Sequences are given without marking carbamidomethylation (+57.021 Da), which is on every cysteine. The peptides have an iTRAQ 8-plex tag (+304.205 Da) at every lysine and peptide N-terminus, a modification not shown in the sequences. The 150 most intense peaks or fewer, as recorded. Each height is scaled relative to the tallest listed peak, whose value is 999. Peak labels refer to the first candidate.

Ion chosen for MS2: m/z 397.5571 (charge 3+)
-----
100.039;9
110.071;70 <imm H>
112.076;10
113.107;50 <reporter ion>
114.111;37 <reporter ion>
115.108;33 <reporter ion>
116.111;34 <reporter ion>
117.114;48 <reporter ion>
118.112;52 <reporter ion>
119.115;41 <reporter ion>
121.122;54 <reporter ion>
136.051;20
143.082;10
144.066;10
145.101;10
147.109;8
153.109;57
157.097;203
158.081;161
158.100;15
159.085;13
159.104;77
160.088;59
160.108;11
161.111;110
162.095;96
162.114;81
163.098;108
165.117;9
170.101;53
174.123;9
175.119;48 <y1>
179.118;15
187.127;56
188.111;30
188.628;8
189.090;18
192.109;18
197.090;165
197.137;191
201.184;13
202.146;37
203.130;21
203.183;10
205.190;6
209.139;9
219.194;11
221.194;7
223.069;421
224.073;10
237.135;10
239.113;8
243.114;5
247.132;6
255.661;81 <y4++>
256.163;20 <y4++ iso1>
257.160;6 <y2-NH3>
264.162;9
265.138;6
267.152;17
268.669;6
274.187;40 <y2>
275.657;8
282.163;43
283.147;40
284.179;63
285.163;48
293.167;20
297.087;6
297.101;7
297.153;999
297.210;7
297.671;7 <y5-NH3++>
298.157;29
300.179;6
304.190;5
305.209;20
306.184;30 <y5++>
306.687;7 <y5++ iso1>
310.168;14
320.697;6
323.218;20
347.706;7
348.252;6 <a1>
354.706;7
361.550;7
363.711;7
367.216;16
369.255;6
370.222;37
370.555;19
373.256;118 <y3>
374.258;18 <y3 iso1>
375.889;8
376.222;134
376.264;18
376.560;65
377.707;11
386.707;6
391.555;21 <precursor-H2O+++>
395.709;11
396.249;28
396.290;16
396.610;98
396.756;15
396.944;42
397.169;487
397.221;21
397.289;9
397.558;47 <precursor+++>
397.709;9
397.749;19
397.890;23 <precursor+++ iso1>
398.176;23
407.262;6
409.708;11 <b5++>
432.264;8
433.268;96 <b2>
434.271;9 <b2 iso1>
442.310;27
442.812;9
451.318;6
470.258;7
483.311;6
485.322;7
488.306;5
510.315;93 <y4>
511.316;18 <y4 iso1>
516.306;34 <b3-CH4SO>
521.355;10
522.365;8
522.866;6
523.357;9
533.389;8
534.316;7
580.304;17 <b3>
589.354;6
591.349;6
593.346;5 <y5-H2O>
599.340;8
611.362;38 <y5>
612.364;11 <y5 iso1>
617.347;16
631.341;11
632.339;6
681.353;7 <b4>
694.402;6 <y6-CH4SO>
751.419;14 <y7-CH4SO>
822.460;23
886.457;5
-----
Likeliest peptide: AGM(+15.99)THVVR
Conf.: firm, 99%
Molecular formula: C43[13C]7H87N16[15N]O14S
Theoretical neutral mass: 1189.6544 Da
Precursor error: -4.2 ppm
Intensity explained: 20%
Cleavages seen: 6 of 7
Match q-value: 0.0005
Protein match: 60S ribosomal protein L3 (PHATR_13361, B5Y405)
Position in protein: 50-57
Species: Phaeodactylum tricornutum
Measured neutral mass: 1189.649 Da

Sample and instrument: The sample was sourced from Phaeodactylum tricornutum. Sample details: material: cells. Digestion enzyme: trypsin. The experiment used LTQ Orbitrap Velos as its mass spectrometer.